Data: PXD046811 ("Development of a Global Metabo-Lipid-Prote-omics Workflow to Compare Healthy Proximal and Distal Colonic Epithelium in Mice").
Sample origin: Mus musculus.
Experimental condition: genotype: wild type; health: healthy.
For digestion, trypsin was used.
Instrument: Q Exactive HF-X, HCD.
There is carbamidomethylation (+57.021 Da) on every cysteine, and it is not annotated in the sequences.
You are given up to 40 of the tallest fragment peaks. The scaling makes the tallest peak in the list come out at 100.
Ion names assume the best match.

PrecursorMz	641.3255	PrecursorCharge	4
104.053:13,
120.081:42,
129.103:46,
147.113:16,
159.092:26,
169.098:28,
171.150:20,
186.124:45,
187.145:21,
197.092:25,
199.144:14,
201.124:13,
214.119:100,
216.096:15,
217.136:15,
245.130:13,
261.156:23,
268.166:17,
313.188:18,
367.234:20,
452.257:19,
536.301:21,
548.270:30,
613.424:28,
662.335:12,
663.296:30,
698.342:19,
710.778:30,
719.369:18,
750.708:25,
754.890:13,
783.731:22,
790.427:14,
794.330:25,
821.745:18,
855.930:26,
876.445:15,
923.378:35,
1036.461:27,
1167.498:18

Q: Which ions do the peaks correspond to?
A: 147.113 -> y1 +K, 261.156 -> y2 +N, 548.270 -> y5 +GTE, 663.296 -> y6 +D, 794.330 -> y7 +M, 923.378 -> y8 +E, 1036.461 -> y9 +I, 1167.498 -> y10 +M, 750.708 -> y19^3, 783.731 -> y20^3 +V, 821.745 -> y21^3 +N, 214.119 -> b2 +VN, 313.188 -> b3 +V, 129.103 -> y1-H2O, 197.092 -> b2-NH3, 186.124 -> a2, 171.150 -> internal VV-CO, 199.144 -> internal VV, 217.136 -> internal LM-CO, 245.130 -> internal LM, 104.053 -> imm. M

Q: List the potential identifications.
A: {"VNVVEQEKIDKLMIEMDGTENK": "99%"}

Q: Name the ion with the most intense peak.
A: m/z 214.119 is identified as b2, representing the first 2 residues (VN), charge 1+.

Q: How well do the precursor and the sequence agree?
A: The m/z should be 641.3252 in theory, so the error is +0.5 ppm.

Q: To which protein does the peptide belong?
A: Alpha-enolase (Eno1, P17182), residues 82 to 103; the same sequence is also encoded elsewhere (other genes: 1).

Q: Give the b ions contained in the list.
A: b2 and b3.